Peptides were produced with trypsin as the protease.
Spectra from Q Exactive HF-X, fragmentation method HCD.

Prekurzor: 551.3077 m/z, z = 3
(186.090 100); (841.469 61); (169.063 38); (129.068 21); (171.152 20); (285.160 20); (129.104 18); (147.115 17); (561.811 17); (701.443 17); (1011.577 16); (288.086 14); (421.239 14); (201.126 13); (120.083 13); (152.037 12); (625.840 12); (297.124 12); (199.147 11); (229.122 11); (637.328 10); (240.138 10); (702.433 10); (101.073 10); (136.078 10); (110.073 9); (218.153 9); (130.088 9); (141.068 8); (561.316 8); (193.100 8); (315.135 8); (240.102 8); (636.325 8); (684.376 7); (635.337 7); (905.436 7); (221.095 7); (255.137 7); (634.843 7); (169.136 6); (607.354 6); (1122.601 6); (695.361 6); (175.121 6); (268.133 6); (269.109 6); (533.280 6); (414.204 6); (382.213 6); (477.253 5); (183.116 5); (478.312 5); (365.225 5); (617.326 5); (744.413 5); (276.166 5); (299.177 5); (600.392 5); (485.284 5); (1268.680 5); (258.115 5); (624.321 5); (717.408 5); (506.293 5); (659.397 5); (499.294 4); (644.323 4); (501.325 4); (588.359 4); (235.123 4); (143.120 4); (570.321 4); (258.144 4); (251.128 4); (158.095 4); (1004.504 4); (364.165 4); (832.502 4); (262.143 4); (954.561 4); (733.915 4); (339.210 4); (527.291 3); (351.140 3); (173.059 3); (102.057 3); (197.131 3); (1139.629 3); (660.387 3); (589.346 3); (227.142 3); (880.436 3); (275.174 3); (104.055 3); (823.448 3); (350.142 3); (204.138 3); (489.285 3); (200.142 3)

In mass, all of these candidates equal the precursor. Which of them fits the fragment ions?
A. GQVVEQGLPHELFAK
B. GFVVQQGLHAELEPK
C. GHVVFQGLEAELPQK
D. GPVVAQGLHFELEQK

Result: A, GQVVEQGLPHELFAK.

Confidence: confident
Explained peaks: 101.073 is imm(Q); 102.057 is imm(E); 110.073 is imm(H); 120.083 is imm(F); 129.104 is y1-H2O; 130.088 is y1-NH3; 147.115 is y1; 158.095 is a2; 169.063 is b2-NH3; 171.152 is internal VV-CO; 183.116 is y3^2; 186.090 is b2; 199.147 is internal VV; 200.142 is y2-H2O; 201.126 is y2-NH3; 218.153 is y2; 229.122 is internal VE; 235.123 is internal PH; 240.102 is internal EQ-H2O; 258.115 is internal EQ; 268.133 is b3-NH3; 285.160 is b3; 297.124 is internal EQG-H2O; 299.177 is internal QGL; 315.135 is internal EQG; 364.165 is internal PHE; 365.225 is y3; 414.204 is internal VEQG; 421.239 is y7^2; 477.253 is internal LPHE; 478.312 is y4; 506.293 is y9^2; 561.316 is y10-H2O^2; 561.811 is y10-NH3^2; 570.321 is y10^2; 589.346 is y5-H2O; 607.354 is y5; 624.321 is internal PHELF; 625.840 is y11-H2O^2; 634.843 is y11^2; 635.337 is b12-H2O^2; 684.376 is y12^2; 695.361 is internal PHELFA; 733.915 is y13^2; 744.413 is y6; 841.469 is y7; 954.561 is y8; 1011.577 is y9; 1122.601 is y10-NH3; 1139.629 is y10; 1268.680 is y11